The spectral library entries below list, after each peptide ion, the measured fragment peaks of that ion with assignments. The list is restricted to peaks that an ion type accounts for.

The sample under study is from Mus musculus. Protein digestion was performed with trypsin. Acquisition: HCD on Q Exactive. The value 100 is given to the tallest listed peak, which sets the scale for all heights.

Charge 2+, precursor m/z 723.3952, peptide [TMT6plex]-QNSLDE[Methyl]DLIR
```
112.087 10 "imm. R-NH3"
158.093 21 "y1-NH3"
175.119 97 "y1"
199.181 10 "int. LI-CO"
201.124 6 "int. SL"
227.176 6 "int. LI"
230.171 100 "intact tag"
231.098 4 "int. DE[Methyl]-CO"
241.082 4 "int. DE[Methyl]-H2O"
259.093 11 "int. DE[Methyl]"
271.177 15 "y2-NH3"
288.203 44 "y2"
330.234 17 "a1"
358.229 21 "b1"
374.120 8 "int. DE[Methyl]D"
401.288 56 "y3"
472.272 13 "b2"
559.306 10 "b3"
644.395 5 "a4"
659.372 32 "y5"
672.386 11 "b4"
787.415 22 "b5"
930.471 4 "b6"
974.518 4 "y8"
1045.503 26 "b7"
1158.576 5 "b8"
```
Confidence in the match: high, 85%

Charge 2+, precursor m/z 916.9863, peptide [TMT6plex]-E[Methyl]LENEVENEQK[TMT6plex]
```
230.170 100 "intact tag"
345.234 18 "a1"
357.178 6 "int. LEN"
359.249 2 "y1-NH3"
373.229 44 "b1"
376.276 28 "y1"
458.319 7 "a2"
486.313 14 "b2"
504.335 20 "y2"
587.360 4 "a3"
615.356 20 "b3"
633.377 6 "y3"
729.400 13 "b4"
747.420 11 "y4"
830.445 6 "a5"
858.441 18 "b5"
876.463 6 "y5"
908.474 9 "parent-NH3 2+"
908.975 11 "parent-NH3 2+ isotope"
929.518 2 "a6"
957.507 6 "b6"
975.527 5 "y6"
976.529 5 "y6 isotope"
1086.551 6 "b7"
1104.572 2 "y7"
1201.589 5 "y8-NH3"
1218.617 4 "y8"
1330.638 5 "y9-NH3"
1460.746 2 "y10"
```
Confidence in the match: high, 90%

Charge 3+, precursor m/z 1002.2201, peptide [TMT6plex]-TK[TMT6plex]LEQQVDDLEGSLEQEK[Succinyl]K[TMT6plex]
```
230.170 100 "intact tag"
344.742 5 "b2 2+"
376.275 56 "y1"
465.805 27 "b4 2+"
529.837 19 "b5 2+"
593.865 62 "b6 2+"
604.387 25 "y2"
643.397 6 "b7 2+"
643.902 7 "b7 2+ isotope"
700.915 28 "b8 2+"
733.429 14 "y3"
749.911 6 "b9-NH3 2+"
758.424 86 "b9 2+"
814.971 7 "b10 2+"
844.467 6 "y4-NH3"
879.493 5 "b11 2+"
942.511 7 "b13-H2O 2+"
990.534 14 "y5"
1058.664 6 "b5"
1247.664 7 "y8"
1515.836 6 "b9"
```
Confidence in the match: high, 90%

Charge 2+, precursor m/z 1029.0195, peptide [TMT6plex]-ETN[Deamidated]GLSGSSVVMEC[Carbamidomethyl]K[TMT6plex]
```
230.170 100 "intact tag"
274.104 2 "int. TN[Deamidated]G"
331.218 19 "a1"
359.213 33 "b1"
376.276 28 "y1"
432.265 5 "a2"
460.260 14 "b2"
536.307 37 "y2"
557.277 5 "b3-H2O"
575.288 83 "b3"
632.309 26 "b4"
647.340 4 "y3-H2O"
665.350 16 "y3"
717.399 18 "a5"
745.393 16 "b5"
796.390 21 "y4"
804.430 4 "a6"
814.413 2 "b6-H2O"
832.426 8 "b6"
871.434 2 "b7-H2O"
889.448 4 "b7"
895.458 14 "y5"
948.485 4 "a8"
958.466 2 "b8-H2O"
976.479 5 "b8"
994.527 5 "y6"
1020.012 3 "parent-H2O 2+"
1020.517 6 "parent-H2O 2+ isotope"
1035.516 3 "a9"
1045.497 7 "b9-H2O"
1063.508 7 "b9"
1081.560 4 "y7"
1134.587 3 "a10"
1144.571 3 "b10-H2O"
1162.577 6 "b10"
1225.614 5 "y9"
1261.646 6 "b11"
1312.647 6 "y10"
1313.647 7 "y10 isotope"
1392.684 2 "b12"
1482.752 7 "y12"
1483.751 9 "y12 isotope"
```
Confidence in the match: very high, 99%

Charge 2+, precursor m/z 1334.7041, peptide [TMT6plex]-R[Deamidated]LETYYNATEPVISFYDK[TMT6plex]
```
120.081 5 "imm. F"
136.076 15 "imm. Y"
169.134 4 "int. PV-CO"
197.129 7 "int. PV"
230.171 100 "intact tag"
278.114 3 "int. YN"
359.253 4 "y1-NH3"
376.276 90 "y1"
387.255 33 "b1"
472.346 6 "a2"
483.314 6 "b2-NH3"
491.303 20 "y2"
500.341 16 "b2"
612.354 17 "b3-NH3"
629.382 16 "b3"
654.367 15 "y3"
713.406 14 "b4-NH3"
730.426 3 "b4"
865.503 4 "a5"
888.467 18 "y5"
893.494 4 "b5"
1001.548 6 "y6"
1056.559 4 "b6"
1197.662 5 "y8"
```
Confidence in the match: high, 90%